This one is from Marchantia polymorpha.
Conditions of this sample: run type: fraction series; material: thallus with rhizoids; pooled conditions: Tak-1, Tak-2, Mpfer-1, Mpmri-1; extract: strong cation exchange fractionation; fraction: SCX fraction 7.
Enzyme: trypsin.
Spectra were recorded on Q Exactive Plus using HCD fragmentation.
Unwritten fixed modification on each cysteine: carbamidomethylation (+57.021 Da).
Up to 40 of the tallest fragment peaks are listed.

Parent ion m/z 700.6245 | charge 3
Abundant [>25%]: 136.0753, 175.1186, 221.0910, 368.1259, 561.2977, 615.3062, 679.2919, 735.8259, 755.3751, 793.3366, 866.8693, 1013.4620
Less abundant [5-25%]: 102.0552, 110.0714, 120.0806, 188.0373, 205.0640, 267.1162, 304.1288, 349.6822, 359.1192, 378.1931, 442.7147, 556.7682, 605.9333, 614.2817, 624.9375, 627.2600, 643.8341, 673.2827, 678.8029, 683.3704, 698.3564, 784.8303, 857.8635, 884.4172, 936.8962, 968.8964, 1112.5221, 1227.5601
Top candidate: YGM[Oxidation]FDNEDVEEGHGSLER
Match confidence: secure, 99%
Not ruled out: none
Molecular formula: C87H126N24O35S | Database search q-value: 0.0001 | Protein match: Uncharacterized protein (Mp_1g18680, A0AAF6ARM8) | Protein's organism: Marchantia polymorpha | Order taken from the database: G14-E17
Fragment ions: 175.1186 y1+, 561.2977 y5+, 698.3564 y6+, 349.6822 y6++, 755.3751 y7+, 378.1931 y7++, 884.4172 y8+, 442.7147 y8++, 1013.4620 y9+, 1112.5221 y10+, 556.7682 y10++, 1227.5601 y11+, 614.2817 y11++, 678.8029 y12++, 735.8259 y13++, 793.3366 y14++, 866.8693 y15++, 627.2600 y16+++, 968.8964 y17++, 221.0910 b2+, 368.1259 b3+, 784.8303 y14-NH3++, 857.8635 y15-H2O++, 936.8962 y17-CH4SO++, 304.1288 b3-CH4SO+, 679.2919 p-CH4SO+++, 205.0640 int GM[Oxidation], 359.1192 int DNE, 102.0552 E immonium, 110.0714 H immonium, 120.0806 F immonium, 136.0753 Y immonium